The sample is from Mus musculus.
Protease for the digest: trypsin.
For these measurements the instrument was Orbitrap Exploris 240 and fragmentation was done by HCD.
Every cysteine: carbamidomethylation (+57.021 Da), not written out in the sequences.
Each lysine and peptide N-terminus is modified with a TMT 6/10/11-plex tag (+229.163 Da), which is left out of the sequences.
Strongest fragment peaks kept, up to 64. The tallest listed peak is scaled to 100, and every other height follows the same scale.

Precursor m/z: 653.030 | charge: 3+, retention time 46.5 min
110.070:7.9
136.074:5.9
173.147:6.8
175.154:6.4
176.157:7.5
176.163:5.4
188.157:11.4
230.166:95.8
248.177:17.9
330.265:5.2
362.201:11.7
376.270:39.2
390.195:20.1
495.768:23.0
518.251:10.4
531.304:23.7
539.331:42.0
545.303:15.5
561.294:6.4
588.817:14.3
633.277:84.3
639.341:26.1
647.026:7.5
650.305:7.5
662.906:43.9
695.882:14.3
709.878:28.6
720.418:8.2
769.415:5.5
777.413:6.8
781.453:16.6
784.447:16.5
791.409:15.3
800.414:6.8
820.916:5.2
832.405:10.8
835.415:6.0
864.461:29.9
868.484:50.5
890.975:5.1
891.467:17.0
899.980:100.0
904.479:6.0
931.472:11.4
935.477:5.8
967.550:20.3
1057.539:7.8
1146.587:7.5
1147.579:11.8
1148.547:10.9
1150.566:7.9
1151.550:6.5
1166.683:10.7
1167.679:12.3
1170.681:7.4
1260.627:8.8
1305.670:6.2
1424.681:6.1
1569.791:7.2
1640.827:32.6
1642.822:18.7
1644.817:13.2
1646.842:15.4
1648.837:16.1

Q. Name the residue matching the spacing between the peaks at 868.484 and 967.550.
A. For a gap of 99.066, the match is valine (V), with residue mass 99.068.

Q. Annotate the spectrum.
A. 376.270 (y1 +K), 539.331 (y2 +Y), 781.453 (y4 +EL), 868.484 (y5 +S), 967.550 (y6 +V), 662.906 (y7²⁺ +K), 720.418 (y8²⁺ +D), 784.447 (y9²⁺ +Q), 390.195 (b1 +C), 518.251 (b2 +Q), 633.277 (b3 +D), 495.768 (b4²⁺ +K), 545.303 (b5²⁺ +V), 588.817 (b6²⁺ +S), 1305.670 (b7 +E), 709.878 (b8²⁺ +L), 791.409 (b9²⁺ +Y), 362.201 (a1), 647.026 (prec-H2O³⁺), 136.074 (immonium Y), 230.166 (intact tag)

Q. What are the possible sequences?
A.
- CQDKVSELYK | confident, 99%

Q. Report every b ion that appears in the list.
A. b1, b2, b3, b4, b5, b6, b7, b8 and b9.

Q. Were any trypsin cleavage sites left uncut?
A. 1 in total, after K4.

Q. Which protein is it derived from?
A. Glycogen phosphorylase, muscle form (Pygm, Q9WUB3), residues 784 to 793.

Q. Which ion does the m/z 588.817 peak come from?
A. The peak at m/z 588.817 is b6²⁺: the first 6 residues (CQDKVS), charge 2+.